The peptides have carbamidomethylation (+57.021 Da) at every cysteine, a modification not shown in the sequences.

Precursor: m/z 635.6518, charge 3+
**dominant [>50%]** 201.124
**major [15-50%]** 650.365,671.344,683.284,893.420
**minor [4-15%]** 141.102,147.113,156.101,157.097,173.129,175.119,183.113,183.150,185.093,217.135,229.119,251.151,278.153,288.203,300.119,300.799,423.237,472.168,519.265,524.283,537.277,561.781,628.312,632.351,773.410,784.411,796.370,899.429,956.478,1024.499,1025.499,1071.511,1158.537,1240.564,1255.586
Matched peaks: 175.12 [y1]; 251.15 [b2]; 300.12 [internal PSD]; 423.24 [y3]; 472.17 [internal PSDGD]; 519.27 [b5-H2O]; 524.28 [y4]; 537.28 [b5]; 628.31 [y11++]; 632.35 [b6-H2O]; 650.37 [b6]; 671.34 [y5]; 956.48 [y8]; 1071.51 [y9]; 1158.54 [y10]; 1255.59 [y11]
Assignment: IHGQTIPSDGDIFTFTR [good]
Modified residues: none; Formula: C85H129N23O27; Mass error: -4.9 ppm; Measured neutral mass: 1903.934 Da

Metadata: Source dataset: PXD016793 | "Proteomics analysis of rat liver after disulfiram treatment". Sample: Rattus norvegicus. The sample: strain: Sprague-Dawley; material: liver; treatment: disulfiram; dose: 100 mg/kg body weight; medium: standard diet; time: 12 weeks. Proteolysis was carried out with trypsin. Acquisition: HCD on Q Exactive.